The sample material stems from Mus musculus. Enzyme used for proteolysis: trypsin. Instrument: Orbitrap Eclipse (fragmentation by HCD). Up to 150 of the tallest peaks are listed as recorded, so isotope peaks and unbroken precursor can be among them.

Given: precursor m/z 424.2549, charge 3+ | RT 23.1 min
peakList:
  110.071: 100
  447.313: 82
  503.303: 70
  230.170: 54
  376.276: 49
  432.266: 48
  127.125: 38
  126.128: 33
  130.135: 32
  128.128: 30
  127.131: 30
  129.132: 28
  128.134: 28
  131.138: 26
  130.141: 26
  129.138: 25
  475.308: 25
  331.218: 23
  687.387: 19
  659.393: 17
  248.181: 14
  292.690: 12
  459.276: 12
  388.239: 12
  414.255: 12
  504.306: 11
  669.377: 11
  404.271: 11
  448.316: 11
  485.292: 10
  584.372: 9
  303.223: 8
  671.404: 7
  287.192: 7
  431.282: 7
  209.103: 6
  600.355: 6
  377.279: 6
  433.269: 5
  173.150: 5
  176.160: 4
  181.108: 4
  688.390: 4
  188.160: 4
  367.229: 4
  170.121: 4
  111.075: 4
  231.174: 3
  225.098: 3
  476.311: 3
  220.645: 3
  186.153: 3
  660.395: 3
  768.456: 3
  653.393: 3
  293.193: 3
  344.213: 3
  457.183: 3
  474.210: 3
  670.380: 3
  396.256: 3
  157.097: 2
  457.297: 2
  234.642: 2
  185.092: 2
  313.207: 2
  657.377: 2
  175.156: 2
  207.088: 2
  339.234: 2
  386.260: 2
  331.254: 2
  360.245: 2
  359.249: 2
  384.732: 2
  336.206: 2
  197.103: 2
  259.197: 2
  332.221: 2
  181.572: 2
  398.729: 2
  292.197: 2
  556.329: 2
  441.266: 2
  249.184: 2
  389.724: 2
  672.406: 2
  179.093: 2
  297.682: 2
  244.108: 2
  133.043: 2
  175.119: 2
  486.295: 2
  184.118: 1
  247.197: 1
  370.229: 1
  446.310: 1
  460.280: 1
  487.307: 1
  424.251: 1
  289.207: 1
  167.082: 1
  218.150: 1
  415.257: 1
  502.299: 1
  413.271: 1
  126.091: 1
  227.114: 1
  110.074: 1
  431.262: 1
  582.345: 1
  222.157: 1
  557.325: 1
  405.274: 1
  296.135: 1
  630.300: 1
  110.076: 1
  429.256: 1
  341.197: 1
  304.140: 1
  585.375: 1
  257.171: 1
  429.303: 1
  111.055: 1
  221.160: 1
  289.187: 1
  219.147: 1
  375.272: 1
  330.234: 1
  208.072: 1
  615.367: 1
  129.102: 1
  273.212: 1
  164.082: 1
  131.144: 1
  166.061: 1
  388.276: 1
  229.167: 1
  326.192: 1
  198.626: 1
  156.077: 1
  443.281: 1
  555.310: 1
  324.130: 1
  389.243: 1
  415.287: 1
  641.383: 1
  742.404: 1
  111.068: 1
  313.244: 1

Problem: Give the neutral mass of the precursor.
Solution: A neutral mass of 1269.743 Da follows from (m/z − 1.00728) × 3.

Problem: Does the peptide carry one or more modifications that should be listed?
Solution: Modified: yes (a TMT 6/10/11-plex tag on the N-terminus and a TMT 6/10/11-plex tag on K8).

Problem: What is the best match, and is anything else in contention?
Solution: {"[+229.1629]-TTAPSHAK[+229.1629]": "secure"}

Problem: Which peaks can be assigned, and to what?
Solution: 376.276 y_1; 447.313 y_2; 584.372 y_3; 292.690 y_3 2+; 671.404 y_4; 336.206 y_4 2+; 768.456 y_5; 384.732 y_5 2+; 331.218 b_1; 432.266 b_2; 503.303 b_3; 600.355 b_4; 687.387 b_5; 359.249 y_1-NH3; 429.303 y_2-H2O; 653.393 y_4-H2O; 414.255 b_2-H2O; 485.292 b_3-H2O; 582.345 b_4-H2O; 669.377 b_5-H2O; 303.223 a_1; 404.271 a_2; 475.308 a_3; 659.393 a_5; 157.097 internal PS-CO; 167.082 internal PS-H2O; 181.108 internal HA-CO; 185.092 internal PS; 197.103 internal SH-CO; 207.088 internal SH-H2O; 209.103 internal HA; 225.098 internal SH; 296.135 internal SHA; 110.071 imm. H; 230.170 intact tag; 126.128 reporter; 127.125 reporter; 127.131 reporter; 128.128 reporter; 128.134 reporter; 129.132 reporter; 129.138 reporter; 130.135 reporter; 130.141 reporter; 131.138 reporter; 131.144 reporter; 231.174 intact tag 13C; 293.193 y_3 2+ 13C; 332.221 b_1 13C; 377.279 y_1 13C; 405.274 a_2 13C; 415.257 b_2-H2O 13C; 433.269 b_2 13C; 448.316 y_2 13C; 476.311 a_3 13C; 486.295 b_3-H2O 13C; 504.306 b_3 13C; 585.375 y_3 13C; 660.395 a_5 13C; 670.380 b_5-H2O 13C; 672.406 y_4 13C; 688.390 b_5 13C

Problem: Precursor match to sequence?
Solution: The calculated m/z comes out at 424.2555, for an error of -1.4 ppm.